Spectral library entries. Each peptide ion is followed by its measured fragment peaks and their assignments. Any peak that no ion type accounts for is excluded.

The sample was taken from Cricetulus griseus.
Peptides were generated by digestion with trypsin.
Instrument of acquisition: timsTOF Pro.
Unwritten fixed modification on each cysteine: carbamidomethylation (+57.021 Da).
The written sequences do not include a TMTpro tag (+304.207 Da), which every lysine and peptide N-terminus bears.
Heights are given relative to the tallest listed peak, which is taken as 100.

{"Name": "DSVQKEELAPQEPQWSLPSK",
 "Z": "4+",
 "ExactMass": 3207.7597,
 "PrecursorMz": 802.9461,
 "peaks": [[159.093, 34, "imm W"], [451.319, 5, "y1"], [538.355, 4, "y2"], [635.402, 69, "y3"], [648.373, 7, "b6(2+)"], [712.898, 14, "b7(2+)"], [748.477, 9, "y4"], [835.516, 7, "y5"], [1537.867, 33, "b8"], [1580.902, 5, "a9"], [1608.906, 100, "b9"], [1963.074, 38, "b12"]]}
Reliability: 99%

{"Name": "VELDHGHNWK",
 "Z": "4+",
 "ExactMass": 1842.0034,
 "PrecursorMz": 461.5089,
 "peaks": [[110.072, 100, "imm H"], [159.093, 29, "imm W"], [310.116, 2, "int. DHG"], [376.288, 7, "a1"], [404.283, 10, "b1"], [451.318, 5, "y1"], [505.329, 3, "a2"], [533.323, 8, "b2"], [646.409, 2, "b3"], [743.423, 2, "b4-H2O"], [761.433, 8, "b4"]]}
Reliability: 98%

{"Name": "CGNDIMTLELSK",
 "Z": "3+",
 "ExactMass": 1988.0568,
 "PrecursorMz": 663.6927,
 "peaks": [[344.178, 5, "int. TLE"], [451.320, 11, "y1"], [465.240, 8, "b1"], [522.263, 4, "b2"], [538.350, 15, "y2"], [563.326, 4, "y7(2+)"], [608.316, 5, "a3"], [636.313, 8, "b3"], [651.434, 29, "y3"], [751.332, 100, "b4"], [780.476, 19, "y4"], [864.418, 34, "b5"], [995.465, 15, "b6"], [1078.494, 9, "b7-H2O"]]}
Reliability: 99%